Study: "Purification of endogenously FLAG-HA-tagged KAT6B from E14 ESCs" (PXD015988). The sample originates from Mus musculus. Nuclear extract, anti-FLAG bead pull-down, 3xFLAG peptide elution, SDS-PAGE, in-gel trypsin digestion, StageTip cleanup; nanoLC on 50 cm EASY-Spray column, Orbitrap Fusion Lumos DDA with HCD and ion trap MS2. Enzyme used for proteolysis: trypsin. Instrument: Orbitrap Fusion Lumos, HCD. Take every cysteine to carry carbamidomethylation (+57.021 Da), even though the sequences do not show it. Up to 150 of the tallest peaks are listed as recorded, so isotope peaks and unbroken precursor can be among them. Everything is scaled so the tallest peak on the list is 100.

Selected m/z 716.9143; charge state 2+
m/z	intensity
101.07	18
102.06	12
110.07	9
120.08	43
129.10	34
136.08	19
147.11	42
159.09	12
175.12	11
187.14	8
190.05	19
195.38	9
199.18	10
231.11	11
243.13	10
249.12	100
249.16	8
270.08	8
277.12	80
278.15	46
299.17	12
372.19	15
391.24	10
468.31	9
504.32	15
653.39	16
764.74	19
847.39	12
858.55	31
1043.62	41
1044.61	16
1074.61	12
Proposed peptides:
* EFIGQQLILIMK - almost certain
Modifications: none
Elemental formula: C67H113N15O17S
Theoretical neutral mass: 1431.8160 Da
Mass error: -1.3 ppm
Matched intensity: 70%
Source protein: Non-SMC condensin I complex, subunit G (Ncapg, E9PWG6)
Location: 399-410
Order taken from the database: E1-F2, G4-Q5, Q6-I8
Fragment annotation:
m/z 249.12: a2
m/z 277.12: b2
m/z 278.15: y2
m/z 120.08: imm F
m/z 147.11: y1
m/z 1043.62: y9
m/z 129.10: y1-H2O
m/z 858.55: y7
m/z 101.07: imm Q
m/z 372.19: b3-H2O
m/z 504.32: y4
m/z 102.06: a1
m/z 299.17: int. IGQ
m/z 391.24: y3